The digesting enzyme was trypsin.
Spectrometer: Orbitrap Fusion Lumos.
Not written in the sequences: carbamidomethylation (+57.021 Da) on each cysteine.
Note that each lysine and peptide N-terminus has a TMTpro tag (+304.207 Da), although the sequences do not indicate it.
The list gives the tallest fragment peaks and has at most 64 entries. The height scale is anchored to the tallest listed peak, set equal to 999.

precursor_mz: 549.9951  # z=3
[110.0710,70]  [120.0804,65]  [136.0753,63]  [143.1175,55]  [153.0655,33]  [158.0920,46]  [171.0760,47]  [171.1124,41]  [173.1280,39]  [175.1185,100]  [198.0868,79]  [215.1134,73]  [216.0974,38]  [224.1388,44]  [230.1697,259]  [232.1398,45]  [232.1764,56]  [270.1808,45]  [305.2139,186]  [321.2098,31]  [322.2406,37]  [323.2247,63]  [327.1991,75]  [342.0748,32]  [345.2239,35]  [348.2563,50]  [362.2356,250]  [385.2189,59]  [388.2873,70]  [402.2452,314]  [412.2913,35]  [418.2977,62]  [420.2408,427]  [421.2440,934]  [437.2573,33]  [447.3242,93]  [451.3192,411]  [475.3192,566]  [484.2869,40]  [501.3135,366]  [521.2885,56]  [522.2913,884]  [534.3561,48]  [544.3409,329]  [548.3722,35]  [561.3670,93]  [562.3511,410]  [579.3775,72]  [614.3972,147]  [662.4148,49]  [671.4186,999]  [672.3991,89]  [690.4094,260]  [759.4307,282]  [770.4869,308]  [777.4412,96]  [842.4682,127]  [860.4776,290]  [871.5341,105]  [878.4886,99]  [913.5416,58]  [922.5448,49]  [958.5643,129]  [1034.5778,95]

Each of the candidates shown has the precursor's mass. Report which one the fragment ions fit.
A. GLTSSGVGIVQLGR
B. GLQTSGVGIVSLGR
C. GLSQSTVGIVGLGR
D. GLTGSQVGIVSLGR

GLSQSTVGIVGLGR, option C. How many b and y ions match? 5 for A, 5 for B, 17 for C and 5 for D.

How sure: 99%
Peak identities:
- 143.1175: GI-CO internal
- 158.0920: y1-NH3
- 171.1124: GI internal
- 175.1185: y1
- 198.0868: SQ-H2O internal
- 215.1134: y2-NH3
- 216.0974: SQ internal
- 232.1398: y2
- 270.1808: VGI internal
- 305.2139: intact tag
- 327.1991: GIVG internal
- 345.2239: y3
- 362.2356: b1
- 385.2189: y4-NH3
- 402.2452: y4
- 447.3242: a2
- 475.3192: b2
- 484.2869: y5-NH3
- 501.3135: y5
- 534.3561: a3
- 544.3409: b3-H2O
- 562.3511: b3
- 614.3972: y6
- 662.4148: a4
- 671.4186: y7
- 672.3991: b4-H2O
- 690.4094: b4
- 759.4307: b5-H2O
- 770.4869: y8
- 777.4412: b5
- 860.4776: b6-H2O
- 871.5341: y9
- 878.4886: b6
- 958.5643: y10
- 1034.5778: b8